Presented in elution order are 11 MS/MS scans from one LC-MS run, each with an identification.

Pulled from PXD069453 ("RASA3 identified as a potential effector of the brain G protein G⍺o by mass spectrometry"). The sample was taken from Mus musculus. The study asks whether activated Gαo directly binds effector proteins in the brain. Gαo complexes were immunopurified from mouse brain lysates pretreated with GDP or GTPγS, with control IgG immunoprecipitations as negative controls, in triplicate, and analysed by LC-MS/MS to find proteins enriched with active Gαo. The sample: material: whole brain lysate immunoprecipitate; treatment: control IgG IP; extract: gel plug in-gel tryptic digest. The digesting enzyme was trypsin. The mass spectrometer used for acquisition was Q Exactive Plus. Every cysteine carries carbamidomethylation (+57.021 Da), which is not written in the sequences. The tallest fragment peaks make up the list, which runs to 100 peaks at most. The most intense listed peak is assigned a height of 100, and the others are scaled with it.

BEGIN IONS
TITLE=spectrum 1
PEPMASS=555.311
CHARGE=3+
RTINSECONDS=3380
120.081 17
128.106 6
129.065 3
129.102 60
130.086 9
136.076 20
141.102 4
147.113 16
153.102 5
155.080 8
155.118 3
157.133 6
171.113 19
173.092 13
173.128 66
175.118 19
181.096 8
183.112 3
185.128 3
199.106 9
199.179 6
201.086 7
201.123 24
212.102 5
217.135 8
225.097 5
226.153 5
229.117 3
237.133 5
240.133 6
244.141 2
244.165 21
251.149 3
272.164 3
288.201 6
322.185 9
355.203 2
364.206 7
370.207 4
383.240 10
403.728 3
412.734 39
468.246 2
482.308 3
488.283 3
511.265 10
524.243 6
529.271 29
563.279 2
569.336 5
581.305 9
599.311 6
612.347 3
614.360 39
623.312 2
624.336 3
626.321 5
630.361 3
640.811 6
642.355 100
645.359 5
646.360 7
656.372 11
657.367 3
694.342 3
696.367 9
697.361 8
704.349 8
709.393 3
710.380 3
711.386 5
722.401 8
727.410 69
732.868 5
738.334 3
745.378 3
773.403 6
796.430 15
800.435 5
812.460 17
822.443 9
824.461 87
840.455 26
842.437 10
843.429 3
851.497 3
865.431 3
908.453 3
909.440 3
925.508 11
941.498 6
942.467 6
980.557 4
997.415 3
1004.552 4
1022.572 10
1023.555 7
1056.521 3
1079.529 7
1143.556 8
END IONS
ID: SRTPSLPTPPTREPK - almost certain
PTMs: none
Elemental formula: C72H122N22O23
Cleavages seen: 10 of 14
Annotated peaks:
642.355  b6+
824.461  y7+
727.410  y6+
173.128  SL-CO internal
129.102  y1-H2O+
614.360  a6+
412.734  y7++
529.271  b5+
840.455  b8+
201.123  SL internal
244.165  y2+
171.113  TP-CO internal
812.460  a8+
147.113  y1+
925.508  y8+
511.265  b5-H2O+
1022.572  y9+
130.086  y1-NH3+
822.443  b8-H2O+
581.305  PPTRE internal
199.106  TP internal
181.096  TP-H2O internal
646.360  b12++
364.206  y6++
226.153  y2-H2O+
370.207  b7++
1004.552  y9-H2O+
403.728  y7-H2O++
183.112  SL-H2O internal
612.347  y5-H2O+
709.393  y6-H2O+
630.361  y5+
710.380  y6-NH3+
244.141  b2+

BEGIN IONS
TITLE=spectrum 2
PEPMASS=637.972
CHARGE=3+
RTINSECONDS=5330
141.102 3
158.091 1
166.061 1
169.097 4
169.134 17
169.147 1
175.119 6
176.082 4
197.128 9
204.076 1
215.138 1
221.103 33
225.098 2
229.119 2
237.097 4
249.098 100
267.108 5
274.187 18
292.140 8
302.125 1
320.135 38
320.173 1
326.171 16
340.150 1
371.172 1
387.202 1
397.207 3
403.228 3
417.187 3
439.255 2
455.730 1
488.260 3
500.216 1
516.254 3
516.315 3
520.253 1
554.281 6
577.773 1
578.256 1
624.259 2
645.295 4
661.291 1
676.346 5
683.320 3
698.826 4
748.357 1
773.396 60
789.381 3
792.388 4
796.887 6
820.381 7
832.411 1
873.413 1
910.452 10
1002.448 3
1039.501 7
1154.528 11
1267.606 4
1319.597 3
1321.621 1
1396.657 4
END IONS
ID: [Gln->pyro-Glu]-QHAPVEIDEHPCIEVR - almost certain
PTMs: cyclisation to pyroglutamate on the N-terminus
Elemental formula: C82H126N24O27S
Cleavages seen: 14 of 15
Annotated peaks:
249.098  b2+
773.396  y6+
320.135  b3+
221.103  a2+
274.187  y2+
169.134  PV-CO internal
326.171  PVE internal
1154.528  y9+
910.452  y7+
197.128  PV internal
292.140  a3+
1039.501  y8+
175.119  y1+
554.281  PVEID internal
796.887  y13++
267.108  EH internal
676.346  y5+
698.826  y11++
1396.657  y11+
169.097  AP internal
1267.606  y10+
645.295  b6+
141.102  AP-CO internal
516.254  b5+
683.320  PVEIDE internal
488.260  a5+
1002.448  b9+
397.207  APVE internal
403.228  y3+
417.187  b4+
516.315  y4+
229.119  VE internal
439.255  PVEI internal
748.357  y12++
873.413  b8+
387.202  y6++
832.411  y14++
302.125  b3-H2O+
520.253  y8++
577.773  y9++
371.172  PCI internal
500.216  PCIE internal
158.091  y1-NH3+
455.730  y7++

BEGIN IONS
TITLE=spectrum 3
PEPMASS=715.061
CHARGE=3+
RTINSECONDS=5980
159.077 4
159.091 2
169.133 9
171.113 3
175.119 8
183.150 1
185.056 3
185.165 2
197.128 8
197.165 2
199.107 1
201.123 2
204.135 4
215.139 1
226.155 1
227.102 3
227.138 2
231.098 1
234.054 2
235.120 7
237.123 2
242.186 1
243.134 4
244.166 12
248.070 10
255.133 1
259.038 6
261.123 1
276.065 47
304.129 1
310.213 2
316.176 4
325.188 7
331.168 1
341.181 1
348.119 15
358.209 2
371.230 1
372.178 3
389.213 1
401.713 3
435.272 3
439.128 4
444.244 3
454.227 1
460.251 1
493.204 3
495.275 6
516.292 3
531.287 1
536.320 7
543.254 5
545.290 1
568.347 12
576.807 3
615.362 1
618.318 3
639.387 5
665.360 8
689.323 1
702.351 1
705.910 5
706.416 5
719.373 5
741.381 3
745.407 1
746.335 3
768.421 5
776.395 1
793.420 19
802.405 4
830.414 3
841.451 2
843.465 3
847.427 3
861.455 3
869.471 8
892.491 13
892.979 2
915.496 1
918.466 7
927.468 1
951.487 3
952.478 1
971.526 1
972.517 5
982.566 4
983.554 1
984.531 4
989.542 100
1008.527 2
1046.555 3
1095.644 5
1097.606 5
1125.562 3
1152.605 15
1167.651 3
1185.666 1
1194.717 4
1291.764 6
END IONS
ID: KLELELEELKAQTSAAGQGK - highly likely
PTMs: none
Elemental formula: C92H159N25O33
Cleavages seen: 12 of 19
Annotated peaks:
869.471  b16-NH3++
918.466  y10+
719.373  y8+
1097.606  b9+
984.531  b8+
204.135  y2+
847.427  y9+
951.487  y18++
618.318  y7+
1046.555  y11+
389.213  y4+
460.251  y5+
242.186  b2+
371.230  b3+
531.287  y6+
Probable second peptide in the scan: DCYPVQETFIR [z=2] - y1+ 175.119, b2+ 276.065, y3+ 435.272, b3+ 439.128, y4+ 536.320, y5+ 665.360, y6+ 793.420, y7+ 892.491, y8+ 989.542, y9+ 1152.605

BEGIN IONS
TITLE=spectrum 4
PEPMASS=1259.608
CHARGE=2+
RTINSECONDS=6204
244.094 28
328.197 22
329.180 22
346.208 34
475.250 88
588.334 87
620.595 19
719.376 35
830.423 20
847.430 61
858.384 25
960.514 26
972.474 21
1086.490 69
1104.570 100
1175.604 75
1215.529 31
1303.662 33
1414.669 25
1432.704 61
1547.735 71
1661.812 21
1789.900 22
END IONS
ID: VKDQEEELDEQAGSIQMLEQAK - almost certain
PTMs: none
Elemental formula: C104H172N28O42S
Cleavages seen: 12 of 21
Annotated peaks:
1104.570  y10+
475.250  y4+
588.334  y5+
1175.604  y11+
1547.735  y14+
1086.490  b9+
1432.704  y13+
847.430  y7+
719.376  y6+
346.208  y3+
1303.662  y12+
1215.529  b10+
244.094  DQ internal
960.514  y8+
858.384  b7+
329.180  y3-NH3+
328.197  y3-H2O+

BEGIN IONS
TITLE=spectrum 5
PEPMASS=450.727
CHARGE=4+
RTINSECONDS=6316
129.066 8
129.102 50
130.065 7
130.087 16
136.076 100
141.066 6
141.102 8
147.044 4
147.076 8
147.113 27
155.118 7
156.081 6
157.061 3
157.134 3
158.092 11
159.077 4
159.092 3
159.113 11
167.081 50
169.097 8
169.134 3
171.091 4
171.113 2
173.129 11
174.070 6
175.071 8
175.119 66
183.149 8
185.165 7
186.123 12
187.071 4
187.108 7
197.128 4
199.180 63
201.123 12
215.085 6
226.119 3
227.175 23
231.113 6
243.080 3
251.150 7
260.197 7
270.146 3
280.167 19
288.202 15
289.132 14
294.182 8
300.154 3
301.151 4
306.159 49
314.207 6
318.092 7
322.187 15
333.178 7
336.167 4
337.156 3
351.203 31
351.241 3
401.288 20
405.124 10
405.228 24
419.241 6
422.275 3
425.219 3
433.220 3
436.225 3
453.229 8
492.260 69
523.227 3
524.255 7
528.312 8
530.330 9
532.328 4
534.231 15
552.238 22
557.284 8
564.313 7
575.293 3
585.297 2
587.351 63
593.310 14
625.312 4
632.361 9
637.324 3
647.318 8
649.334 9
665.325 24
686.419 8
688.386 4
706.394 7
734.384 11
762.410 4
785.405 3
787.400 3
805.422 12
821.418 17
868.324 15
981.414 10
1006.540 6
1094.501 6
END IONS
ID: ILSSDDYGKDLTSVMR - almost certain
PTMs: none
Elemental formula: C76H126N20O28S
Cleavages seen: 11 of 15
Annotated peaks:
136.076  imm(Y)
492.260  y4+
175.119  y1+
199.180  a2+
306.159  y2+
405.228  y3+
227.175  b2+
821.418  y7+
593.310  y5+
289.132  y2-NH3+
158.092  y1-NH3+
405.124  SSDD internal
706.394  y6+
318.092  SDD internal
314.207  b3+
1094.501  b10+
1006.540  y9+
301.151  GKD internal
688.386  y6-H2O+
575.293  y5-H2O+
585.297  y10++

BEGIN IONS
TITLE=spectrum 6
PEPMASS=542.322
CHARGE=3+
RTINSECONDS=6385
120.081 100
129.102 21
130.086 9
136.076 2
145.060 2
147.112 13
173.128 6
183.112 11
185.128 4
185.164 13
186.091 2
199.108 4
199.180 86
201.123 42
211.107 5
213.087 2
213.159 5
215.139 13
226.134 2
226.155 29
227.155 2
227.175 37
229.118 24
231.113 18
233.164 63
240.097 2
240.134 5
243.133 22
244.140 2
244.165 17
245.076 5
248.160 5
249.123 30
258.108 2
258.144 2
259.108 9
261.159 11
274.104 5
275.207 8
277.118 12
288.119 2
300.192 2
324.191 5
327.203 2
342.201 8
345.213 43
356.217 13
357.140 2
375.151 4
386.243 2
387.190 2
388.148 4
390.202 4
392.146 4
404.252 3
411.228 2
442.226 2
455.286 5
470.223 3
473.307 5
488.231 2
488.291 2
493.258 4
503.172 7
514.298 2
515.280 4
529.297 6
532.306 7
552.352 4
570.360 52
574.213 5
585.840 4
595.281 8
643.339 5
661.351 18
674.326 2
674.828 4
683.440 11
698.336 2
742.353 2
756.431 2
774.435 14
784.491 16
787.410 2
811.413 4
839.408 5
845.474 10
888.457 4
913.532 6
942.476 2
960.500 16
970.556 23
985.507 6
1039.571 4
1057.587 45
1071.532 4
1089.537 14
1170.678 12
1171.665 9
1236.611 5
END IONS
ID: LLEVLSGETLPKPTK - almost certain
PTMs: none
Elemental formula: C74H129N17O23
Cleavages seen: 14 of 14
Annotated peaks:
199.180  a2+
570.360  y5+
1057.587  y10+
345.213  y3+
227.175  b2+
970.556  y9+
129.102  y1-H2O+
784.491  y7+
147.112  y1+
356.217  b3+
1170.678  y11+
683.440  y6+
130.086  y1-NH3+
342.201  LEV internal
529.297  y10++
913.532  y8+
240.134  LSG-H2O internal
274.104  SGE internal
324.191  LEV-H2O internal
473.307  y4+
248.160  y2+
455.286  b4+
552.352  y5-H2O+
375.151  SGET internal
585.840  y11++
1039.571  y10-H2O+
327.203  y3-H2O+
288.119  GET internal
258.144  LSG internal
300.192  VLS internal
387.190  LSGE internal
756.431  y14++

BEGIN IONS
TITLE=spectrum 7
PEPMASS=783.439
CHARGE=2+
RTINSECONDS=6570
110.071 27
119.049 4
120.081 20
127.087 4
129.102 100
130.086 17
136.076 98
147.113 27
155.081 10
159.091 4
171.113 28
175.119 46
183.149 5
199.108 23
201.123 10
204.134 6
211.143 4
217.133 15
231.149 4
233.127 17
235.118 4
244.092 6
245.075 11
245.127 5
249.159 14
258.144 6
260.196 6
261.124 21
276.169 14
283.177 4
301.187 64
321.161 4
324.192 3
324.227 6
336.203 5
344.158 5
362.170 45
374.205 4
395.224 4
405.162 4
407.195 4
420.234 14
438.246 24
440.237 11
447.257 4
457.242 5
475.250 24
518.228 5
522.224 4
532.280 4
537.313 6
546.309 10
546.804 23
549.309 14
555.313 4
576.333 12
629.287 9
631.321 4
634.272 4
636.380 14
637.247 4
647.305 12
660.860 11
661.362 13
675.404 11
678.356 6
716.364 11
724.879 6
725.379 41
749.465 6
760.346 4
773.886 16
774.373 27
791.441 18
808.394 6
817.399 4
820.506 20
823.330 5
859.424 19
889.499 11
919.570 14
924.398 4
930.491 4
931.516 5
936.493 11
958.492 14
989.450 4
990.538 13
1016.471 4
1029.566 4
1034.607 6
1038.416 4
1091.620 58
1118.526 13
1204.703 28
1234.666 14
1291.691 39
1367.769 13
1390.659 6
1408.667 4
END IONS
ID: TPYLGDVAIVVHPGK - almost certain
PTMs: none
Elemental formula: C73H116N18O20
Cleavages seen: 13 of 14
Annotated peaks:
129.102  y1-H2O+
136.076  imm(Y)
301.187  y3+
1091.620  y11+
362.170  b3+
1204.703  y12+
171.113  a2+
110.071  imm(H)
147.113  y1+
438.246  y4+
475.250  b4+
199.108  b2+
261.124  PY internal
820.506  y8+
130.086  y1-NH3+
233.127  PY-CO internal
636.380  y6+
420.234  y4-H2O+
919.570  y9+
1367.769  y13+
647.305  b6+
155.081  PG internal
546.309  y11++
629.287  b6-H2O+
204.134  y2+
749.465  y7+
537.313  y5+
1034.607  y10+
344.158  b3-H2O+
457.242  b4-H2O+
336.203  VVH internal
235.118  HP internal
930.491  b9+
1029.566  b10+
374.205  PYL internal
127.087  PG-CO internal
532.280  b5+
283.177  y3-H2O+
447.257  a4+

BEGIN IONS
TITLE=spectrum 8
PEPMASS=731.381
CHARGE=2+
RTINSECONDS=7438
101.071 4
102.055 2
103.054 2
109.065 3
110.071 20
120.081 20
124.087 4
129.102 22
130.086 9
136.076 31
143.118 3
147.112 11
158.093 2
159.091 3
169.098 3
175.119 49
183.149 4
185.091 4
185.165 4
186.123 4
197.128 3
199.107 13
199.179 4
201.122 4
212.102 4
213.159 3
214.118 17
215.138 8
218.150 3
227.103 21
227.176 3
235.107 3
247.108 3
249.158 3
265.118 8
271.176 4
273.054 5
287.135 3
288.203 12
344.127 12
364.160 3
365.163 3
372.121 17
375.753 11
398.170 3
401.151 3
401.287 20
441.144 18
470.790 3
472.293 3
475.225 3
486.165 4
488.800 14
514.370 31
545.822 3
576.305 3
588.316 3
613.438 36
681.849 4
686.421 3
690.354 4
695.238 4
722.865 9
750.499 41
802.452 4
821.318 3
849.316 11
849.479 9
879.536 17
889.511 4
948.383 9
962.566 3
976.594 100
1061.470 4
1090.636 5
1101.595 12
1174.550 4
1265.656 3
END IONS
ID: YPEENESVLLLR - highly likely
PTMs: none
Elemental formula: C65H104N16O22
Cleavages seen: 5 of 11
Annotated peaks:
175.119  y1+
613.438  y5+
514.370  y4+
136.076  imm(Y)
401.287  y3+
288.203  y2+
849.316  b7+
722.865  parent-NH3++
948.383  b8+
1174.550  b10+
271.176  y2-NH3+
1061.470  b9+
158.093  y1-NH3+
102.055  imm(E)

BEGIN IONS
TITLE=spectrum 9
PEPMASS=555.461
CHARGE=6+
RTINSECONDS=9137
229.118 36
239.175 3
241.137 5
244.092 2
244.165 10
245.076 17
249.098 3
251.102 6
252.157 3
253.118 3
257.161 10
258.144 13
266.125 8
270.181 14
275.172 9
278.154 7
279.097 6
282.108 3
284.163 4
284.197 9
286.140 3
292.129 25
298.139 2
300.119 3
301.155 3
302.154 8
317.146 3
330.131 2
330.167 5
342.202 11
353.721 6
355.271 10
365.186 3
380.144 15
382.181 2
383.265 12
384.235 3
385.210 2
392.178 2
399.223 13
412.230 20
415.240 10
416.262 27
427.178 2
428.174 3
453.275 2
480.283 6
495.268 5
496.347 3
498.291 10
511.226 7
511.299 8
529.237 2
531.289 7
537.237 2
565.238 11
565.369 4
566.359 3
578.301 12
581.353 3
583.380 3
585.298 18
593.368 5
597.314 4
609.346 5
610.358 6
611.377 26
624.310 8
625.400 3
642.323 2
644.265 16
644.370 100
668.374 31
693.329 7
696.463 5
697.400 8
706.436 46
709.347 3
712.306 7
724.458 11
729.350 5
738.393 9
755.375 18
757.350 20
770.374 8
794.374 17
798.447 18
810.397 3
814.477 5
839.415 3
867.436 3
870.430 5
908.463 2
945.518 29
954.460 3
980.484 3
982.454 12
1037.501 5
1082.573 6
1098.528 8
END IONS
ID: LVGILDILDEENRLPQPSDQHFTSVVHQK - almost certain
PTMs: none
Elemental formula: C147H235N41O47
Cleavages seen: 13 of 28
Annotated peaks:
945.518  y8+
611.377  b6+
412.230  y3+
798.447  y7+
755.375  y13++
270.181  b3+
258.144  y2-NH3+
399.223  GILD internal
383.265  b4+
342.202  ILD internal
724.458  b7+
565.238  PSDQH internal
355.271  a4+
257.161  y2-H2O+
284.197  GIL internal
275.172  y2+
511.299  y4+
697.400  y6+
712.306  PSDQHF internal
1082.573  y9+
593.368  b6-H2O+
696.463  a7+
300.119  PSD internal
282.108  PSD-H2O internal
428.174  QPSD internal
583.380  a6+
384.235  NRL internal
810.397  y14-H2O++
496.347  b5+
529.237  EENR internal

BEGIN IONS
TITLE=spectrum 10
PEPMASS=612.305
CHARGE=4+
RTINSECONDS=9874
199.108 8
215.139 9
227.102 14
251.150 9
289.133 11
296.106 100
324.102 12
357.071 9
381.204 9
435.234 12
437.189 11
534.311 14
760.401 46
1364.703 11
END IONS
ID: CYLEELLHILTDADPEVCKK - highly likely
PTMs: only the fixed ones
Elemental formula: C107H172N26O35S2
Cleavages seen: 5 of 19
Annotated peaks:
296.106  a2+
760.401  y6+
534.311  y4+
227.102  PE internal
435.234  y3+
324.102  b2+
289.133  CK internal
437.189  b3+
251.150  LH internal
215.139  LT internal
199.108  PE-CO internal

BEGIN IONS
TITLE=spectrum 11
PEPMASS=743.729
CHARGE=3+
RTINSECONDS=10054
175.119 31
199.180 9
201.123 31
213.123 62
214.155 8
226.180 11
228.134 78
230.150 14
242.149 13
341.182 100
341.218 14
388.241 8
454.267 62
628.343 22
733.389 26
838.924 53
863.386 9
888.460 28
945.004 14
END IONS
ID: [Acetyl]-AVQLVPDSALSLLMMTEGRR - highly likely
PTMs: acetylation on the N-terminus
Elemental formula: C95H165N27O30S2
Cleavages seen: 6 of 19
Annotated peaks:
341.182  b3+
228.134  VQ internal
213.123  b2+
454.267  b4+
838.924  y15++
201.123  LS internal
175.119  y1+
888.460  y16++
341.218  VQL internal
945.004  y17++
242.149  QL internal
863.386  y7-NH3+
214.155  QL-CO internal
388.241  y3+